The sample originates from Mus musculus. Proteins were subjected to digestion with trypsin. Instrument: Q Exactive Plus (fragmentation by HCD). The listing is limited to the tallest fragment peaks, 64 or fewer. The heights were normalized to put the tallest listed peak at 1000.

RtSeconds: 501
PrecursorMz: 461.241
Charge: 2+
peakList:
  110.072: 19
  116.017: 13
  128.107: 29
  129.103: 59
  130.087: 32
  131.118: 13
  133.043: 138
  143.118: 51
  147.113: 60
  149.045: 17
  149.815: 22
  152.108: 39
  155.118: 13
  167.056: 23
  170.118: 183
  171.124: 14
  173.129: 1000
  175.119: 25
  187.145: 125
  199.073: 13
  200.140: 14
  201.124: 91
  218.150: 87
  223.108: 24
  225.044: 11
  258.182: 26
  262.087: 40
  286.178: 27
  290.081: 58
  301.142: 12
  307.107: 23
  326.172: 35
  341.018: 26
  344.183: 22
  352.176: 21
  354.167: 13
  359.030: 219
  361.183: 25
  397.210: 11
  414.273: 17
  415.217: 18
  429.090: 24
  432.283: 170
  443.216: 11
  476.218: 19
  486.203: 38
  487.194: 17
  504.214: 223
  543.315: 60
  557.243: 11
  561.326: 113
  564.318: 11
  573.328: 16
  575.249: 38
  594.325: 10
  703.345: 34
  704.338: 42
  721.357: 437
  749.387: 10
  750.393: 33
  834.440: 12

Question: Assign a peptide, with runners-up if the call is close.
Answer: SLC(cam)EK(hib)AK (90%)

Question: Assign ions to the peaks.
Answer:
* 129.10 = y1-H2O
* 130.09 = y1-NH3
* 133.04 = immonium C(cam)
* 147.11 = y1
* 173.13 = a2
* 200.14 = y2-H2O
* 201.12 = b2
* 218.15 = y2
* 258.18 = internal-K(hib)A-CO
* 262.09 = internal-C(cam)E-CO
* 286.18 = internal-K(hib)A
* 290.08 = internal-C(cam)E
* 326.17 = internal-EK(hib)-H2O
* 344.18 = internal-EK(hib)
* 352.18 = y5-H2O^2
* 361.18 = y5^2
* 397.21 = internal-EK(hib)A-H2O
* 414.27 = y3-H2O
* 415.22 = internal-EK(hib)A
* 432.28 = y3
* 486.20 = internal-C(cam)EK(hib)-H2O
* 504.21 = internal-C(cam)EK(hib)
* 543.32 = y4-H2O
* 561.33 = y4
* 575.25 = internal-C(cam)EK(hib)A
* 703.35 = y5-H2O
* 721.36 = y5
* 834.44 = y6

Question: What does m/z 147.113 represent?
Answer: m/z 147.113: y1, the last residue (K), charge 1+.

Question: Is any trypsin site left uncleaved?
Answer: Zero.

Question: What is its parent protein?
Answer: Serine/threonine-protein phosphatase 2A catalytic subunit alpha isoform (Ppp2ca, P63330), residues 30 to 36.